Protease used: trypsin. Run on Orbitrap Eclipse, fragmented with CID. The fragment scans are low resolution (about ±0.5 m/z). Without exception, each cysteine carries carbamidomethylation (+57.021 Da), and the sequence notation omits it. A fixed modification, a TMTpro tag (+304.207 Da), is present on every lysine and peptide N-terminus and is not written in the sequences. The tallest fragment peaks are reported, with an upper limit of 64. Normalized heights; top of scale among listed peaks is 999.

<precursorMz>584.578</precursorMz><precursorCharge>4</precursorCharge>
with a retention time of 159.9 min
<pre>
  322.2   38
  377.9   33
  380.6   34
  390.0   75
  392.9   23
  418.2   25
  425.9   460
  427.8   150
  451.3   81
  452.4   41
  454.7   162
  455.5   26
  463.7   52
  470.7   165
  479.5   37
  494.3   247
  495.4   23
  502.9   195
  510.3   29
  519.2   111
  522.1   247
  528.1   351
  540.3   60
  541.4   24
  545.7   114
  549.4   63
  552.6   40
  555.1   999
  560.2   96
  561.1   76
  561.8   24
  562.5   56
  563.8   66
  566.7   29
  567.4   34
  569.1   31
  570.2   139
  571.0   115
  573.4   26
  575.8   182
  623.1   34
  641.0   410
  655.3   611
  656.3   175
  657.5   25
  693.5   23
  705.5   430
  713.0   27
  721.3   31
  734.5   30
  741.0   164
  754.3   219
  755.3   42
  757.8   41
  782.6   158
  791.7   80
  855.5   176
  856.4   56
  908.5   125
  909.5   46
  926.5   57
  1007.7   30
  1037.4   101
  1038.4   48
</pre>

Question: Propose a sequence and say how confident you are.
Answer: LKPGYLEATVDW[Dioxidation]FR (prob. 90%)

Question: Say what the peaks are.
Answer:
322.2 y2
540.3 y3
655.3 y4
754.3 y5
855.5 y6
926.5 y7
463.7 y7^2
528.1 y8^2
418.2 b1
425.9 b2^2
502.9 b4^2
641.0 b6^2
705.5 b7^2
741.0 b8^2
791.7 b9^2
1007.7 b12^2
908.5 y7-H2O
454.7 y7-H2O^2
1037.4 y8-H2O
519.2 y8-H2O^2
782.6 b9-H2O^2
541.4 y3 13C
656.3 y4 13C
755.3 y5 13C
856.4 y6 13C
909.5 y7-H2O 13C
1038.4 y8-H2O 13C

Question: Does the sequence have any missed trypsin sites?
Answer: Missed cleavages: none.

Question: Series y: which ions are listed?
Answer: y2, y3, y4, y5, y6, y7 and y8.

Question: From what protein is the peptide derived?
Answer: Inorganic pyrophosphatase (PPA1, Q15181), residues 178 to 191.

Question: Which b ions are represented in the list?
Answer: b1, b2, b4, b6, b7, b8, b9 and b12.